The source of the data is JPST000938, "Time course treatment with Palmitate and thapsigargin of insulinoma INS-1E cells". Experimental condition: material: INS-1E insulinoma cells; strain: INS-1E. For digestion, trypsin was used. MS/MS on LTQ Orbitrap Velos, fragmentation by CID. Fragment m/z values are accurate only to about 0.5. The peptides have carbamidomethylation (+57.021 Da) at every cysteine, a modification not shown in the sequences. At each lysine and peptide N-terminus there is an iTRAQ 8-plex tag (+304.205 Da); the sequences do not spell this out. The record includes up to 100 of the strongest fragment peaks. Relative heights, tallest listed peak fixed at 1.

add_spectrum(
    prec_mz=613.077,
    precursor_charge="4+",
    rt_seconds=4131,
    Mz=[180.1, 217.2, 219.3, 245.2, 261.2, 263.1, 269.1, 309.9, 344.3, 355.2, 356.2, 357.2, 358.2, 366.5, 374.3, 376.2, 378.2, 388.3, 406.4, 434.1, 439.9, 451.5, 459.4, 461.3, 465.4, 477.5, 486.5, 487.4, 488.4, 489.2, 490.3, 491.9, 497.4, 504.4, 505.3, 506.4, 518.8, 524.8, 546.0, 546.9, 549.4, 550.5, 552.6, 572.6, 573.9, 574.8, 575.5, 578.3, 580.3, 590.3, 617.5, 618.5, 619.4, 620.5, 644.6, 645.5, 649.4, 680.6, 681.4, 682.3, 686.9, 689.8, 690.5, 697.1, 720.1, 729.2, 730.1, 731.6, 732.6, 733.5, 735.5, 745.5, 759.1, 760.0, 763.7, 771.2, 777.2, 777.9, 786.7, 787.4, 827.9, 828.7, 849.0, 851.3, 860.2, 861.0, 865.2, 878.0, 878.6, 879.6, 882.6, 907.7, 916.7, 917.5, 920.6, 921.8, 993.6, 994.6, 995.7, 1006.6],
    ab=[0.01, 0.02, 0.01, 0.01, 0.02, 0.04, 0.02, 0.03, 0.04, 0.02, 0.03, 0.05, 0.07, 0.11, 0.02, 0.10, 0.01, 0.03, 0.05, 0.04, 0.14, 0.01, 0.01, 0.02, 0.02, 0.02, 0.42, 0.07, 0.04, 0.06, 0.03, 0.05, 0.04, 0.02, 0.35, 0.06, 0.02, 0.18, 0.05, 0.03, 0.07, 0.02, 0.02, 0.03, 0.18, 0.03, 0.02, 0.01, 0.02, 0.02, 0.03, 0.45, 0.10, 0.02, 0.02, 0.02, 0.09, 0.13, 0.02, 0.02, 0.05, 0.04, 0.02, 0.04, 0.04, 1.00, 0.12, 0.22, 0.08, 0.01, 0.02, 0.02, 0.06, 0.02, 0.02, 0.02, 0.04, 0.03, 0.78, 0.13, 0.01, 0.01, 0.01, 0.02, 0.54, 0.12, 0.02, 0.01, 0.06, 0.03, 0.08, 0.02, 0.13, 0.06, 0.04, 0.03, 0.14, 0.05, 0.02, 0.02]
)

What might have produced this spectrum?
TVILM(+15.99)DPFDDDLM(+15.99)KR
Confidence in the match: 0.99

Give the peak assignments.
- 729.2: y9++
- 786.7: y10++
- 860.2: y11++
- 618.5: b3
- 486.5: y9+++
- 505.3: b2
- 731.6: b4
- 573.9: y11+++
- 524.8: y10+++
- 439.9: b5++
- 993.6: b6
- 680.6: y8++
- 916.7: y12++
- 366.5: b4++
- 649.4: y13+++
- 732.6: b4 iso1
- 506.4: b2 iso1
- 878.6: b5
- 994.6: b6 iso1
- 406.4: b1
- 879.6: b5 iso1

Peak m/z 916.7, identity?
Peak m/z 916.7 -> y12++: the last 12 residues (LMDPFDDDLMKR), charge 2+.

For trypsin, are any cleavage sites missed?
The peptide has 1, after K14.

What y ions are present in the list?
y8, y9, y10, y11, y12 and y13.